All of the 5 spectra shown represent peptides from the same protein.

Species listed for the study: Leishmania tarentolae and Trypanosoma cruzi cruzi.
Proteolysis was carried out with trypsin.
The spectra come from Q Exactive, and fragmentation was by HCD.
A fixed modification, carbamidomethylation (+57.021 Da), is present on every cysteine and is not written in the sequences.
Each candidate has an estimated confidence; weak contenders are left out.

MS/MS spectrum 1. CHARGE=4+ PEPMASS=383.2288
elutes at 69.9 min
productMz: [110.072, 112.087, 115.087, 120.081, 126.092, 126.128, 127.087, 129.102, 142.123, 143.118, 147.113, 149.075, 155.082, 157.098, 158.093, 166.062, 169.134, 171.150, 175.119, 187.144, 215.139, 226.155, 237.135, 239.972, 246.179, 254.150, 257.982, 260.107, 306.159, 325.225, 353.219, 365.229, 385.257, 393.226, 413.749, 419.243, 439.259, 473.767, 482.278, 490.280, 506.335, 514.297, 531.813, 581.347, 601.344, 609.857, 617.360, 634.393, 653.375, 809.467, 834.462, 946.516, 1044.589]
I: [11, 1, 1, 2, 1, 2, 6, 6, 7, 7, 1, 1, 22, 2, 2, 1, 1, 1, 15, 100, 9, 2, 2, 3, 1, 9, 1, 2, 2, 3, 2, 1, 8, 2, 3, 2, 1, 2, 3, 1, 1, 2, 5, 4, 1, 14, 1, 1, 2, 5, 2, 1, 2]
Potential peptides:
- TLPGVVHGVREPLR (confidence 99%)
Fragment assignments:
* 175.119 = y1 +R
* 385.257 = y3 +PL
* 514.297 = y4 +E
* 413.749 = y7++ +GVR
* 482.278 = y8++ +H
* 531.813 = y9++ +V
* 581.347 = y10++ +V
* 609.857 = y11++ +G
* 439.259 = y12+++ +P
* 215.139 = b2 +TL
* 158.093 = y1-NH3
* 653.375 = y5-NH3
* 809.467 = y7-NH3
* 946.516 = y8-NH3
* 473.767 = y8-NH3++
* 601.344 = y11-NH3++
* 187.144 = a2
* 127.087 = internal-PG-CO
* 129.102 = internal-GV-CO
* 155.082 = internal-PG
* 157.098 = internal-GV
* 237.135 = internal-VH
* 254.150 = internal-PGV
* 353.219 = internal-PGVV
* 393.226 = internal-GVVH
* 490.280 = internal-PGVVH
* 110.072 = imm(H)
* 112.087 = imm(R-NH3)

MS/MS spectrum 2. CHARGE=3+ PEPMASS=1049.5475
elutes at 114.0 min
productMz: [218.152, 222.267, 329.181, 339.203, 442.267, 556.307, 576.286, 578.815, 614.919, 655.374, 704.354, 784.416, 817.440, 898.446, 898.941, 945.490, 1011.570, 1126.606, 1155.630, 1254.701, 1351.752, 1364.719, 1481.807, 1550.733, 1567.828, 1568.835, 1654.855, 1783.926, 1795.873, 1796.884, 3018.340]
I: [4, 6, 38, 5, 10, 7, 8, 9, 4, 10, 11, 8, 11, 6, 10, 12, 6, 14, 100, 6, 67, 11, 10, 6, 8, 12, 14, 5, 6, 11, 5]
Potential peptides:
- SLQLNVEKVDTHQSSEPVPLQLQCLQR (confidence 99%)
Fragment assignments:
* 576.286 = y4
* 704.354 = y5 +Q
* 817.440 = y6 +L
* 945.490 = y7 +Q
* 1155.630 = y9 +PL
* 1254.701 = y10 +V
* 1351.752 = y11 +P
* 1567.828 = y13 +SE
* 1654.855 = y14 +S
* 329.181 = b3 +SLQ
* 442.267 = b4 +L
* 556.307 = b5 +N
* 655.374 = b6 +V
* 784.416 = b7 +E
* 1011.570 = b9 +KV
* 1126.606 = b10 +D
* 1364.719 = b12 +TH
* 1795.873 = b16
* 898.446 = b16++
* 339.203 = internal-PLQ
* 898.941 = b16++ 13C
* 1568.835 = y13 13C
* 1796.884 = b16 13C

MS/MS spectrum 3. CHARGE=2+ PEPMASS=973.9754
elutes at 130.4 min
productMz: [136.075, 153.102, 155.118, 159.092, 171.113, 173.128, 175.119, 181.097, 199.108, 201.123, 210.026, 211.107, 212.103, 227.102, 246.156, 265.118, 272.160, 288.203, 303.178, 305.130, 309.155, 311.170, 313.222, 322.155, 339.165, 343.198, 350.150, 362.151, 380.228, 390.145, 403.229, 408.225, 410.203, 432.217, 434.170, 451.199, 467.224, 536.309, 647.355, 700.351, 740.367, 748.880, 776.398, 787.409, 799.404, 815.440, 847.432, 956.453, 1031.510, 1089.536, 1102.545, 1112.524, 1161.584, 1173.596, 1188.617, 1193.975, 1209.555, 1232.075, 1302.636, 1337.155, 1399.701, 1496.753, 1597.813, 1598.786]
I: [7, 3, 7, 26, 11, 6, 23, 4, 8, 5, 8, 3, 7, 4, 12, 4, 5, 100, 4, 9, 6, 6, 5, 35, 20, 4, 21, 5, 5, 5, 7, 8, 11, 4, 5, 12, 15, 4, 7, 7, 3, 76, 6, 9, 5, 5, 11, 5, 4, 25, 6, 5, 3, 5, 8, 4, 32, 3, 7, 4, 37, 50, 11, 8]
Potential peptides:
- WYTPPNVNQAEMLDIR (confidence 99%)
Fragment assignments:
* 175.119 = y1 +R
* 288.203 = y2 +I
* 403.229 = y3 +D
* 647.355 = y5 +ML
* 776.398 = y6 +E
* 847.432 = y7 +A
* 1089.536 = y9 +NQ
* 1302.636 = y11 +NV
* 1399.701 = y12 +P
* 700.351 = y12++
* 1496.753 = y13 +P
* 748.880 = y13++
* 1597.813 = y14 +T
* 799.404 = y14++
* 350.150 = b2 +WY
* 451.199 = b3 +T
* 740.367 = y13-NH3++
* 322.155 = a2
* 171.113 = internal-TP-CO
* 181.097 = internal-TP-H2O
* 199.108 = internal-TP
* 212.103 = internal-PN
* 265.118 = internal-YT
* 309.155 = internal-PPN
* 311.170 = internal-PNV
* 408.225 = internal-PPNV
* 410.203 = internal-TPPN
* 136.075 = imm(Y)
* 159.092 = imm(W)

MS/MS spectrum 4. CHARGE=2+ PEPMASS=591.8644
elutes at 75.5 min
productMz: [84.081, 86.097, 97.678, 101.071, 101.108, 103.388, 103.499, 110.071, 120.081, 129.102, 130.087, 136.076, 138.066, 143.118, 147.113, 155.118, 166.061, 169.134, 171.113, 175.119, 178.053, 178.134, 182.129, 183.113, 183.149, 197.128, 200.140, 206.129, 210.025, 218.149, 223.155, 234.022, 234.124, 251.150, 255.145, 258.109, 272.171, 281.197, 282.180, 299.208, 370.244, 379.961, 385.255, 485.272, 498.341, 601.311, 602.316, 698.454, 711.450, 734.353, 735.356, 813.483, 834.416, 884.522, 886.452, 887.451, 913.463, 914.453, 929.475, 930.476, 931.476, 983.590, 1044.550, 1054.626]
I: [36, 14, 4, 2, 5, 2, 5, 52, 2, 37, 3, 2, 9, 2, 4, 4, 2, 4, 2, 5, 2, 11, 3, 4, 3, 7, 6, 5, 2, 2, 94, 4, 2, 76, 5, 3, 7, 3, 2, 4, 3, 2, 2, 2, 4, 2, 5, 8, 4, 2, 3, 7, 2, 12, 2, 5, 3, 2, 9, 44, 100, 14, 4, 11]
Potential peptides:
- KAVADSILLPR (confidence 99%)
Fragment assignments:
* 175.119 = y1 +R
* 272.171 = y2 +P
* 385.255 = y3 +L
* 498.341 = y4 +L
* 698.454 = y6 +SI
* 813.483 = y7 +D
* 884.522 = y8 +A
* 983.590 = y9 +V
* 1054.626 = y10 +A
* 200.140 = b2 +KA
* 299.208 = b3 +V
* 370.244 = b4 +A
* 485.272 = b5 +D
* 255.145 = y2-NH3
* 182.129 = b2-H2O
* 183.113 = b2-NH3
* 281.197 = b3-H2O
* 282.180 = b3-NH3
* 101.108 = a1
* 84.081 = imm(K-NH3)
* 86.097 = imm(L/I)

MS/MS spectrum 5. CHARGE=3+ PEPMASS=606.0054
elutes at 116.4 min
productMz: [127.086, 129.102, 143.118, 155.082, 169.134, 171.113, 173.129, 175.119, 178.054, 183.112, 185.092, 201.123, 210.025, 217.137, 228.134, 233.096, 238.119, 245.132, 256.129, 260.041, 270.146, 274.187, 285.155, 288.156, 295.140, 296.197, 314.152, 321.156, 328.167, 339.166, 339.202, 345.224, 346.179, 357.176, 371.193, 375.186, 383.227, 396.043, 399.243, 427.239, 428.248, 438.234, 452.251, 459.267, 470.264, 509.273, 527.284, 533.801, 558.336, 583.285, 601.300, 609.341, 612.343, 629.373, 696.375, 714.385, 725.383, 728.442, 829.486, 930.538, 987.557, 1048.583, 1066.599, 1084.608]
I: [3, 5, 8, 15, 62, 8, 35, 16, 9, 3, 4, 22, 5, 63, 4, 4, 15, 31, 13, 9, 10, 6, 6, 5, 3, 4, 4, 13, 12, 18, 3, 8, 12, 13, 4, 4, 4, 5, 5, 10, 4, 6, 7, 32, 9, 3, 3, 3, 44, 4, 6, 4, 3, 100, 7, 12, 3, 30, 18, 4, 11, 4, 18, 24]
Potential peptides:
- LMTVSSLPGTTVAVNAVR (confidence 99%)
Fragment assignments:
* 175.119 = y1 +R
* 274.187 = y2 +V
* 345.224 = y3 +A
* 459.267 = y4 +N
* 558.336 = y5 +V
* 629.373 = y6 +A
* 728.442 = y7 +V
* 829.486 = y8 +T
* 930.538 = y9 +T
* 987.557 = y10 +G
* 1084.608 = y11 +P
* 245.132 = b2 +LM
* 346.179 = b3 +T
* 612.343 = y6-NH3
* 1066.599 = y11-H2O
* 533.801 = y11-H2O++
* 328.167 = b3-H2O
* 427.239 = b4-H2O
* 601.300 = b6-H2O
* 714.385 = b7-H2O
* 217.137 = a2
* 127.086 = internal-PG-CO
* 143.118 = internal-VA-CO
* 155.082 = internal-PG
* 171.113 = internal-VA
* 173.129 = internal-TV-CO
* 183.112 = internal-TV-H2O
* 201.123 = internal-TV
* 233.096 = internal-MT
* 238.119 = internal-PGT-H2O
* 256.129 = internal-PGT
* 270.146 = internal-TVS-H2O
* 285.155 = internal-AVN
* 288.156 = internal-TVS
* 357.176 = internal-PGTT
* 375.186 = internal-TVSS
* 527.284 = internal-PGTTVA

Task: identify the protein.
G domain-containing protein (LtaPh_3009700, A0A640KLT9, Leishmania tarentolae).

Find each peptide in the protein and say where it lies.
SLQLNVEKVDTHQSSEPVPLQLQCLQR (189-215), KAVADSILLPR (219-229), WYTPPNVNQAEMLDIR (649-664), LMTVSSLPGTTVAVNAVR (674-691), TLPGVVHGVREPLR (891-904).

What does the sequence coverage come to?
A total of 86 of 997 residues (9%).